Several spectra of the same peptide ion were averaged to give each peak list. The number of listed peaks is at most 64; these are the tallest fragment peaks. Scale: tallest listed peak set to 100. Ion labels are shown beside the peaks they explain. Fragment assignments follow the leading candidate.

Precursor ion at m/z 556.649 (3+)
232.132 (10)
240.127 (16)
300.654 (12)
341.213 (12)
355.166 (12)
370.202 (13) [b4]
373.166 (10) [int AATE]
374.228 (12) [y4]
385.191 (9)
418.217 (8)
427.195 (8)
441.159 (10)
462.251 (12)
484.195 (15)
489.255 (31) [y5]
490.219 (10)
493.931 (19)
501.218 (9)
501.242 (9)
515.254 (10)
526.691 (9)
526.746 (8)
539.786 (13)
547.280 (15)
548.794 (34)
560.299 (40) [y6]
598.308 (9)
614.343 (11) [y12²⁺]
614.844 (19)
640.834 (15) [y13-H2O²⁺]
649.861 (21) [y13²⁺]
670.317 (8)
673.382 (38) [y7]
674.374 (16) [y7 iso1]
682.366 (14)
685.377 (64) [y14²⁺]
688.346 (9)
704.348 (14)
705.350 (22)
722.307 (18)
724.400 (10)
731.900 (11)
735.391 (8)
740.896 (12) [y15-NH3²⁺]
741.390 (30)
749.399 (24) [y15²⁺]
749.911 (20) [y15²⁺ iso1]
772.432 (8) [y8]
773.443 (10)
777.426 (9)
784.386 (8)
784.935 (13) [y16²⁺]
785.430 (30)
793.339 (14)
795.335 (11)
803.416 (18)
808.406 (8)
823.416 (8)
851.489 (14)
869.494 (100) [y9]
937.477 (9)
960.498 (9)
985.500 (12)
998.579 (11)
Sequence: VAQAATEKPVLAN[+0.9840]GVAK
Certainty: almost certain
Runners-up: n/a
Modified residues: deamidation on N13 | Explained intensity: 43% | Bond coverage: 11 of 16

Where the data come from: Derived from Zea mays. Fragmentation used: CID.